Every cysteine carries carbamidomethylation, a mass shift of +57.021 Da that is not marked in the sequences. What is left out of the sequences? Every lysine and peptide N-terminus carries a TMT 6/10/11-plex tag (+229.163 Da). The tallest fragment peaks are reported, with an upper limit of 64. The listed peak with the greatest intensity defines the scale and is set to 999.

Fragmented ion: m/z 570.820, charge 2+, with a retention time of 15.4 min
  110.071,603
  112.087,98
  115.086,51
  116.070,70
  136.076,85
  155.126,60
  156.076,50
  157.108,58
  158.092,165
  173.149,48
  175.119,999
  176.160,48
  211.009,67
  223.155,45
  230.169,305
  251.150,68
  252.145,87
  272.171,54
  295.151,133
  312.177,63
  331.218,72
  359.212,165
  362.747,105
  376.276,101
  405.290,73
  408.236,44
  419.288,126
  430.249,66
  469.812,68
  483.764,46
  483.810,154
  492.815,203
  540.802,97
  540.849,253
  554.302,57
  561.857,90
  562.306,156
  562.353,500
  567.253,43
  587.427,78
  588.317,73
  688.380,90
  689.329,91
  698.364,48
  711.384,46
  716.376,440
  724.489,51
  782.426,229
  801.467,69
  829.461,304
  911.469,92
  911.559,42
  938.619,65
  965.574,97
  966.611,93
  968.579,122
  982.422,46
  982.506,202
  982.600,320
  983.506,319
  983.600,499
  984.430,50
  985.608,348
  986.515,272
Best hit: EAGTQLHR - high
Modifications: only the fixed ones
Molecular formula: C45[13C]4H82N15[15N]O15
Theoretical neutral mass: 1139.6250 Da
Matched intensity: 44%
Bonds covered: 6 of 7
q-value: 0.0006
Source protein: Peroxisomal sarcosine oxidase (Pipox, Q9D826)
Order not shown by the fragments: G3-T4
Annotation:
* 175.119 = y1
* 110.071 = H immonium
* 716.376 = b5
* 230.169 = whole tag
* 829.461 = b6
* 782.426 = y7
* 158.092 = y1-NH3
* 359.212 = b1
* 562.306 = precursor-NH3(2+)
* 295.151 = y2-NH3
* 112.087 = R-NH3 immonium
* 688.380 = a5
* 588.317 = b4
* 331.218 = a1
* 801.467 = a6
* 430.249 = b2
* 312.177 = y2
* 157.108 = y1-H2O
* 698.364 = b5-H2O
* 711.384 = y6
* 483.764 = b7(2+)
* 408.236 = y3-NH3

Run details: The sample material stems from Mus musculus. Conditions of this sample: strain: C57BL/6N; sex: male and female mixed in TMT set. Digestion: trypsin. Instrument and fragmentation method: Orbitrap Exploris 240, HCD.